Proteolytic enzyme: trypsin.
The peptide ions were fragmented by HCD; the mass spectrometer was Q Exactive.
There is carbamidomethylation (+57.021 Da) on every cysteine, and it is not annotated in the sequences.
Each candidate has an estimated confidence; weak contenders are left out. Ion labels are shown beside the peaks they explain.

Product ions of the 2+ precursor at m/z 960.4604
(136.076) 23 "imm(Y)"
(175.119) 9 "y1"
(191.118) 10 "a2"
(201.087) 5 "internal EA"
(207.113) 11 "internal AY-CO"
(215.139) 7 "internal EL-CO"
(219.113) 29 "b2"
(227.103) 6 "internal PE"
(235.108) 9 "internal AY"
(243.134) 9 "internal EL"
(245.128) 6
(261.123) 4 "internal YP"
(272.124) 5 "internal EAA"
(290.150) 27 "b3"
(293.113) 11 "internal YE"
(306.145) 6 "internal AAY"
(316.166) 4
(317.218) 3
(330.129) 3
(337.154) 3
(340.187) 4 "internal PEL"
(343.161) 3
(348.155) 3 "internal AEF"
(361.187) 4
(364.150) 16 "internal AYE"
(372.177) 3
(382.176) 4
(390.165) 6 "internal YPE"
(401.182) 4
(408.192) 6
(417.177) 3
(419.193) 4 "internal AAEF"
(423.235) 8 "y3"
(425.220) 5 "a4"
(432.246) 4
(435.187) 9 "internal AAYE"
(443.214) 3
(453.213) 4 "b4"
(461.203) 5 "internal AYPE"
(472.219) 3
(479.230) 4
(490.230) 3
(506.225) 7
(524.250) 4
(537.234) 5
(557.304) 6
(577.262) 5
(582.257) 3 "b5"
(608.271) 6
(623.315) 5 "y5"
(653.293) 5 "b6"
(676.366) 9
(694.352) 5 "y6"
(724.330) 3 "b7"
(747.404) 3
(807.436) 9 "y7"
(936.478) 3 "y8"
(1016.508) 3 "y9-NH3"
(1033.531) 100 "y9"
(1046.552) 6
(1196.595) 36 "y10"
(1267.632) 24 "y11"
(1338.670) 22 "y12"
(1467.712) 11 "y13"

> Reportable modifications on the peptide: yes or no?
No, nothing to report.

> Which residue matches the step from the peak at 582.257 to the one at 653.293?
A residue mass of 71.037, that of alanine (A), matches the observed gap of 71.036.

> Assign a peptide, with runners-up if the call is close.
  FAAYEAAYPELAAEFTR [confident]

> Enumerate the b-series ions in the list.
b2, b3, b4, b5, b6 and b7.

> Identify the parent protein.
Transketolase (tktA, B6ERE1), residues 309 to 325.